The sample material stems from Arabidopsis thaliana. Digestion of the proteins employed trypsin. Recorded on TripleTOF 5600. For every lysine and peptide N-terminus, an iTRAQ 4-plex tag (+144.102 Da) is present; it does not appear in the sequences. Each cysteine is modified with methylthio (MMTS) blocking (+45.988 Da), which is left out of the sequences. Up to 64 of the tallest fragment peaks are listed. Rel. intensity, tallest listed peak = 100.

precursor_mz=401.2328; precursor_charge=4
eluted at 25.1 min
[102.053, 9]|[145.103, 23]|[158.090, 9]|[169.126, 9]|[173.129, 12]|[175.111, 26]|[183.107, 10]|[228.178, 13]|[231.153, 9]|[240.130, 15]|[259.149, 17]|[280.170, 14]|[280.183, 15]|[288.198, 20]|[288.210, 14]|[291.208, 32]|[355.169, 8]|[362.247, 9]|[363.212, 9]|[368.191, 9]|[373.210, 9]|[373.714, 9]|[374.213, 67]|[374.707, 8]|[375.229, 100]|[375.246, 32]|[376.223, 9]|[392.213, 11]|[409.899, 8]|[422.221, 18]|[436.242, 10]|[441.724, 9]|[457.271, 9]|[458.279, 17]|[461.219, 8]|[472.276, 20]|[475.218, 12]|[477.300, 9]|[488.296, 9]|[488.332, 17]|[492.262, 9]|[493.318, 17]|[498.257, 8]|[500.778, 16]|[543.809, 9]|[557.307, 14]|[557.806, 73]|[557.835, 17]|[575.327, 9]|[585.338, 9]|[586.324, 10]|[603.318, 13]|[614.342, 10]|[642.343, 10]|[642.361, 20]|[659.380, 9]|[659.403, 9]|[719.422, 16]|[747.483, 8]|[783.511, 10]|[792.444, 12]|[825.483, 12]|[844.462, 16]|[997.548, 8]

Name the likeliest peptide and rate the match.
NSEKPVGNISLR
Match confidence: confident
Alternative assignments: none

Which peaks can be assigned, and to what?
ion	m/z
y2 +LR	288.20
y3 +S	375.23
y6 +GNI	659.38
b1 +N	259.15
b3 +SE	475.22
b4 2+ +K	374.21
b5 +P	844.46
b6 2+ +V	472.28
b7 2+ +G	500.78
b8 2+ +N	557.81
b9 2+ +I	614.34
y1-NH3	158.09
y5-NH3	585.34
y6-NH3	642.36
b7-NH3 2+	492.26
a1	231.15
int PVGN	368.19
int SEKP	586.32
imm(E)	102.05

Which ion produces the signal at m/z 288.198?
The ion y2 accounts for m/z 288.198: the last 2 residues (LR), charge 1+.

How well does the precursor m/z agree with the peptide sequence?
Calculated m/z 401.2358 implies an error of -7.4 ppm.

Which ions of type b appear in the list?
b1, b3, b4, b5, b6, b7, b8 and b9.

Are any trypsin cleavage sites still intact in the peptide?
No, none.